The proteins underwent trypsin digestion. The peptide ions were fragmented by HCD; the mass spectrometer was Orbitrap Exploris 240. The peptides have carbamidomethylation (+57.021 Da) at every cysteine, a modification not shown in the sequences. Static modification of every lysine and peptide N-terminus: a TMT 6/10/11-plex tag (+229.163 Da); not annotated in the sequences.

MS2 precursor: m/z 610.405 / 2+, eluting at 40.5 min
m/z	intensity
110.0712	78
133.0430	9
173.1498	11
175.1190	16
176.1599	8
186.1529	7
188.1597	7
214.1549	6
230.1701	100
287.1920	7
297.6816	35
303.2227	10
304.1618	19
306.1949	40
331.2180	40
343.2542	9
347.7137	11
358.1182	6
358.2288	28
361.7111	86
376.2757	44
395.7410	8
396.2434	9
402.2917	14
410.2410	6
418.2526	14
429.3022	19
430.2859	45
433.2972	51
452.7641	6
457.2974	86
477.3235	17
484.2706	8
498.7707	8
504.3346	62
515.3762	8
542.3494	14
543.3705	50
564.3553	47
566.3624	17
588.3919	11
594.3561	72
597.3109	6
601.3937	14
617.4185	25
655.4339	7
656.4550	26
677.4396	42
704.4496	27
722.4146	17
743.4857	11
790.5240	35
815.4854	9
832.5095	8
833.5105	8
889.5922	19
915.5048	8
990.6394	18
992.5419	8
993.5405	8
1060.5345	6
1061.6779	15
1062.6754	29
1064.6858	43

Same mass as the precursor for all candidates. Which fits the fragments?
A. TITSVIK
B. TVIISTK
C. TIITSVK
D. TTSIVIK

Answer: B (TVIISTK).

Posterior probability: 99%
Fragment matches: 230.1701 = intact tag, 543.3705 = b3, 564.3553 = y3, 430.2859 = b2, 376.2757 = y1, 677.4396 = y4, 331.2180 = b1, 790.5240 = y5, 656.4550 = b4, 889.5922 = y6, 477.3235 = y2, 402.2917 = a2, 601.3937 = precursor-H2O(2+), 743.4857 = b5, 303.2227 = a1, 515.3762 = a3